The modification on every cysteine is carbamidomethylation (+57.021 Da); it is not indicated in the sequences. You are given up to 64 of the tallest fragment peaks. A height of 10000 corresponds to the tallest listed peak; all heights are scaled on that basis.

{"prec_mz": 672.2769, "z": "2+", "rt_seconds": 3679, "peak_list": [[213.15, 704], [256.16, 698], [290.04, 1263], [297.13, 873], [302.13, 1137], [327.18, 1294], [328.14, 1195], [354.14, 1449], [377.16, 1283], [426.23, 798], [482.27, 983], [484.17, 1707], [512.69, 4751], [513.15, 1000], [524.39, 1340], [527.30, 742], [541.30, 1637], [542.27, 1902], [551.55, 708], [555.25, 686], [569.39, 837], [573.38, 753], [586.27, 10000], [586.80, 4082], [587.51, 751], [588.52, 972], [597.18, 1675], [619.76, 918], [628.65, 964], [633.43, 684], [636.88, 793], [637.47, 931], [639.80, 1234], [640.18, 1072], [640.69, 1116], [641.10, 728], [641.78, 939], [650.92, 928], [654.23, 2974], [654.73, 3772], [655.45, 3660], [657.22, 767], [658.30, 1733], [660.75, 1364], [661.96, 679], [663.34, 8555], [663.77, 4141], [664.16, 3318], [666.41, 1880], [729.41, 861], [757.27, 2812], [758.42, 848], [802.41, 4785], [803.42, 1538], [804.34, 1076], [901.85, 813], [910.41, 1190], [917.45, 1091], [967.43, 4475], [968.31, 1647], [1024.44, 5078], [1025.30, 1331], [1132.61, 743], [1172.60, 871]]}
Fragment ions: 482.27 y3, 597.18 y4, 757.27 y5, 967.43 y7, 484.17 y7^2+, 1024.44 y8, 512.69 y8^2+, 586.27 y9^2+, 636.88 y10^2+, 377.16 b4, 302.13 b3-H2O, 569.39 b6-H2O, 729.41 b7-H2O, 663.34 parent-H2O^2+, 758.42 y5 iso1, 968.31 y7 iso1, 1025.30 y8 iso1
Sequences that fit:
  ATFGPLCDM(+15.99)CR 99%
Modifications: oxidation on M9
Intensity explained: 41%
Bond coverage: 7 of 10
Source protein: Methyltransferase FkbM domain-containing protein (AB1Y20_001800, A0AB34K8T5)
Neutral mass: 1342.539 Da

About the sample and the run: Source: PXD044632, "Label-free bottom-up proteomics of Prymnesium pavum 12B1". The sample was obtained from Prymnesium parvum. The sample: strain: 12B1; material: lyophilized cell pellet; extract: tryptic peptides (urea/SDS lysate). Proteins were digested with trypsin. Acquired on Orbitrap Fusion with CID. MS2 resolution: low (0.5 m/z tolerance).